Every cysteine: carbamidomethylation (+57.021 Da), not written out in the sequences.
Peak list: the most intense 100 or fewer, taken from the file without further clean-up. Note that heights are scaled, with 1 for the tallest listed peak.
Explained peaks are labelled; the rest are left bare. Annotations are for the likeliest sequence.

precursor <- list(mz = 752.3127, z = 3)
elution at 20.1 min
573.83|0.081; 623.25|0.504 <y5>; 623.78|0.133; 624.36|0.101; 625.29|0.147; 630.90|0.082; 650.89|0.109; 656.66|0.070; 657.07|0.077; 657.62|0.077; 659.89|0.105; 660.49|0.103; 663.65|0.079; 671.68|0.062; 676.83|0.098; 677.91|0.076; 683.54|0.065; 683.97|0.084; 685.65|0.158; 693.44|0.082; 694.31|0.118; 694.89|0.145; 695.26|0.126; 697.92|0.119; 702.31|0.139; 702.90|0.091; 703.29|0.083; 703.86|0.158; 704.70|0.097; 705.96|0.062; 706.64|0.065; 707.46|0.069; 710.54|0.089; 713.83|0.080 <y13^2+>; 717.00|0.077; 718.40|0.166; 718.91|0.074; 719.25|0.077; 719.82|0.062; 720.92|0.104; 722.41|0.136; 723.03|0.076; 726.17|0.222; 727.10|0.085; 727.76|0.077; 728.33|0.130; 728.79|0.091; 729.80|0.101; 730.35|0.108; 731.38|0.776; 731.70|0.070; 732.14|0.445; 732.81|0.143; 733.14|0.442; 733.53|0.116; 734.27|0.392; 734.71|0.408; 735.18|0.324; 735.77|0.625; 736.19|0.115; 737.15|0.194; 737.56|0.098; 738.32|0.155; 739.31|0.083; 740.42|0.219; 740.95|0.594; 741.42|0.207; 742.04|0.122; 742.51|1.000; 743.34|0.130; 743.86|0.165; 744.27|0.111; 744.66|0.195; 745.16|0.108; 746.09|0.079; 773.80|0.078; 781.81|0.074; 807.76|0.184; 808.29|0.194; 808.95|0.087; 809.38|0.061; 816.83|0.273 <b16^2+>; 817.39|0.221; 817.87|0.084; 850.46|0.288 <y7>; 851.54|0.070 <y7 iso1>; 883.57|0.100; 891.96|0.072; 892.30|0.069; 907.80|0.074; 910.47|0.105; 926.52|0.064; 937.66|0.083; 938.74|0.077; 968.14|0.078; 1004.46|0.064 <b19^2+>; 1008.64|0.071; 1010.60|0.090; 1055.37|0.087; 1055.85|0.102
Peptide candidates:
- YGGDSDHPSDGETSVQPM[Oxidation]MTK - possible, 55%
- YGGDSDHPSDGETSVQPMM[Oxidation]TK - unlikely, 35%
Localization is not certain.
Protein: Microprocessor complex subunit DGCR8 (DGCR8, Q8WYQ5); Residues: 267-287; Protein's organism: Homo sapiens; Measured neutral mass: 2253.916 Da

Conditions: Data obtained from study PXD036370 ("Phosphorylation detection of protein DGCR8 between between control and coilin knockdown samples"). Sample organism: Homo sapiens. The study identifies and quantifies phosphorylated peptides of the protein DGCR8 in control cells and in cells with coilin knocked down. DGCR8 was isolated as a band on an SDS-PAGE gel, digested in the gel and analysed by LC-MS/MS. There is one run per condition. Protease used: trypsin. Instrument used: Orbitrap Fusion. Fragmentation used: CID. The fragment scans are low resolution (about ±0.5 m/z).